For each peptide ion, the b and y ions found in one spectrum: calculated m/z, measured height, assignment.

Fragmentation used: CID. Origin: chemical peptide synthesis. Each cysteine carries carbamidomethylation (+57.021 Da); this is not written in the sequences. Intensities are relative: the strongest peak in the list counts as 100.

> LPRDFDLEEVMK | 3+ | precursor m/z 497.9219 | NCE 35
147.113	3.0 (y1)
184.126	2.0 (b3++)
211.144	20.0 (b2)
241.640	2.0 (b4++)
253.636	1.0 (y4++)
278.153	6.0 (y2)
315.174	3.0 (b5++)
318.157	2.0 (y5++)
367.245	3.0 (b3)
372.687	52.0 (b6++)
374.699	23.0 (y6++)
377.222	9.0 (y3)
429.229	19.0 (b7++)
432.213	8.0 (y7++)
482.272	8.0 (b4)
506.264	25.0 (y4)
558.272	10.0 (b9++)
607.806	10.0 (b10++)
629.341	4.0 (b5)
635.307	64.0 (y5)
641.311	12.0 (y10++)
673.326	9.0 (b11++)
689.837	100.0 (y11++)
744.367	41.0 (b6)
748.391	23.0 (y6)
857.452	7.0 (b7)
863.418	4.0 (y7)
1115.537	1.0 (b9)

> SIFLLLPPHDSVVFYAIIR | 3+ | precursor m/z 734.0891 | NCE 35
288.203	3.0 (y2)
348.192	2.0 (b3)
401.287	5.0 (y3)
461.276	3.0 (b4)
472.324	5.0 (y4)
574.360	7.0 (b5)
635.388	10.0 (y5)
660.372	7.0 (b12++)
687.444	28.0 (b6)
709.906	9.0 (b13++)
757.412	100.0 (y13++)
782.456	10.0 (y6)
783.440	12.0 (b14++)
784.497	4.0 (b7)
813.954	22.0 (y14++)
864.972	5.0 (b15++)
870.496	11.0 (y15++)
881.524	6.0 (y7)
900.490	12.0 (b16++)
927.038	5.0 (y16++)
957.032	3.0 (b17++)
1013.574	3.0 (b18++)
1319.711	2.0 (y11)

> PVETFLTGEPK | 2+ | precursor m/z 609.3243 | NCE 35
197.128	12.0 (b2)
244.166	18.0 (y2)
326.171	15.0 (b3)
373.208	3.0 (y3)
427.219	9.0 (b4)
430.230	14.0 (y4)
531.277	21.0 (y5)
574.287	11.0 (b5)
644.361	27.0 (y6)
687.371	10.0 (b6)
788.419	5.0 (b7)
791.430	26.0 (y7)
845.440	4.0 (b8)
892.477	42.0 (y8)
974.483	20.0 (b9)
1021.520	100.0 (y9)
1120.589	10.0 (y10)

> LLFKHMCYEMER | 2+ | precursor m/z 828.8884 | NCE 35
374.244	4.0 (b3)
435.202	7.0 (y3)
502.339	4.0 (b4)
564.245	4.0 (y4)
578.223	22.0 (y8++)
639.398	2.0 (b5)
642.270	14.0 (y9++)
715.804	39.0 (y10++)
727.308	7.0 (y5)
770.438	10.0 (b6)
772.346	7.0 (y11++)
887.339	22.0 (y6)
930.469	2.0 (b7)
1018.379	42.0 (y7)
1093.532	2.0 (b8)
1155.438	100.0 (y8)
1222.575	4.0 (b9)
1283.533	5.0 (y9)
1353.615	1.0 (b10)
1430.601	3.0 (y10)
1482.658	4.0 (b11)

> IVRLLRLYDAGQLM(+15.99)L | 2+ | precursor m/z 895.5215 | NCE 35
571.856	27.3 (b9++)
648.339	6.8 (y6)
699.914	2.3 (b12++)
756.456	4.5 (b13++)
829.974	4.5 (b14++)
838.979	18.2 (y14++)
864.614	100.0 (b7)
1142.704	25.0 (b9)

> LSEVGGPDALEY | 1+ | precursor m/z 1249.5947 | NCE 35
424.208	2.0 (y3)
429.234	2.0 (b4)
543.277	2.0 (b6)
610.272	8.0 (y5)
640.330	29.0 (b7)
707.325	32.0 (y6)
755.357	15.0 (b8)
764.346	23.0 (y7)
821.368	56.0 (y8)
826.394	31.0 (b9)
920.436	29.0 (y9)
939.478	60.0 (b10)
1049.479	15.0 (y10)
1068.521	100.0 (b11)
1136.511	2.0 (y11)

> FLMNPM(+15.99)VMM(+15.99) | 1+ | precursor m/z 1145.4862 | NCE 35
392.200	1.0 (b3)
396.162	1.0 (y3)
506.243	2.0 (b4)
543.198	3.0 (y4)
603.296	2.0 (b5)
640.250	100.0 (y5)
750.331	11.0 (b6)
754.293	25.0 (y6)
849.400	92.0 (b7)
885.334	16.0 (y7)
980.440	99.0 (b8)
998.418	2.0 (y8)

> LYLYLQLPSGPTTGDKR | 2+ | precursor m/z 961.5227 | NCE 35
277.155	2.0 (b2)
303.214	4.0 (y2)
390.239	7.0 (b3)
475.262	2.0 (y4)
508.262	3.0 (y10++)
553.302	6.0 (b4)
564.804	1.0 (y11++)
576.310	2.0 (y5)
666.386	8.0 (b5)
685.375	3.0 (y13++)
766.907	5.0 (y14++)
774.410	4.0 (y7)
794.445	13.0 (b6)
823.449	8.0 (y15++)
831.432	6.0 (y8)
904.981	2.0 (y16++)
907.529	15.0 (b7)
918.464	5.0 (y9)
1004.582	2.0 (b8)
1015.517	100.0 (y10)
1128.601	21.0 (y11)
1256.659	10.0 (y12)
1369.743	6.0 (y13)
1532.807	2.0 (y14)
1619.832	2.0 (b15)

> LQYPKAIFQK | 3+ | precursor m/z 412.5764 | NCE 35
147.113	3.3 (y1)
242.150	40.0 (b2)
303.684	6.7 (y5++)
315.684	6.7 (b5++)
367.732	16.7 (y6++)
405.213	20.0 (b3)
407.745	43.3 (b7++)
422.240	16.7 (y3)
481.279	3.3 (b8++)
497.790	100.0 (y8++)
535.324	6.7 (y4)
545.308	6.7 (b9++)
561.819	80.0 (y9++)
606.361	10.0 (y5)

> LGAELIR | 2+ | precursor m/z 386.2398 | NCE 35
171.113	46.0 (b2)
175.119	15.0 (y1)
242.150	18.0 (b3)
288.203	27.0 (y2)
301.187	15.0 (y5++)
329.698	3.0 (y6++)
371.193	21.0 (b4)
401.287	49.0 (y3)
484.277	13.0 (b5)
530.330	50.0 (y4)
597.361	9.0 (b6)
601.367	99.0 (y5)
658.388	100.0 (y6)

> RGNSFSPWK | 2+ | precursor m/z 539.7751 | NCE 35
325.156	2.0 (b6++)
328.173	2.0 (b3)
333.192	10.0 (y2)
373.683	5.0 (b7++)
415.205	4.0 (b4)
430.245	44.0 (y3)
466.722	3.0 (b8++)
517.277	13.0 (y4)
562.273	13.0 (b5)
649.305	100.0 (b6)
664.345	2.0 (y5)
746.358	4.0 (b7)
751.377	2.0 (y6)
922.442	4.0 (y8)
932.437	67.0 (b8)